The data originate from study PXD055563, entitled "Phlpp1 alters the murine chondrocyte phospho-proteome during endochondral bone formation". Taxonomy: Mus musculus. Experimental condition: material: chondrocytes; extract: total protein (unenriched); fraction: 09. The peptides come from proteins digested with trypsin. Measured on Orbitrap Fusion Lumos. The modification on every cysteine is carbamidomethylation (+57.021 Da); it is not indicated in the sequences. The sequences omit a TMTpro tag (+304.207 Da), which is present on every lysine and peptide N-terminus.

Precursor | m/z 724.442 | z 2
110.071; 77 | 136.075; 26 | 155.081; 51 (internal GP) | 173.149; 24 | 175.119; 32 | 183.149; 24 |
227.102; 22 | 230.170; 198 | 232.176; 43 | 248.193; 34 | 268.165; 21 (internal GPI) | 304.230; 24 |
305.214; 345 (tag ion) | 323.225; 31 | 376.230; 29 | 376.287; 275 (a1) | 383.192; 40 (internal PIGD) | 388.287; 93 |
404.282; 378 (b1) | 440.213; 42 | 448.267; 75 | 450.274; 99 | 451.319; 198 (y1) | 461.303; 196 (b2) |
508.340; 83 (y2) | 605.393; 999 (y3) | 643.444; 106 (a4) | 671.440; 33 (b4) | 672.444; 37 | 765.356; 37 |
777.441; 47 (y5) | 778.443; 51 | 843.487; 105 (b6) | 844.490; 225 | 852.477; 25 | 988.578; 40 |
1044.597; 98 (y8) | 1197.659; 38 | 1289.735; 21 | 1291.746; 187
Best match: VGPIGDPGK, 99%
Modified residues: only the fixed ones; Elemental formula: C53[13C]14H112N12[15N]4O18; Monoisotopic mass: 1446.8692 Da; Intensity explained: 66%; Bonds covered: 6 of 8; From protein: Collagen alpha-1(IX) chain (Col9a1, Q05722); Taxon: Mus musculus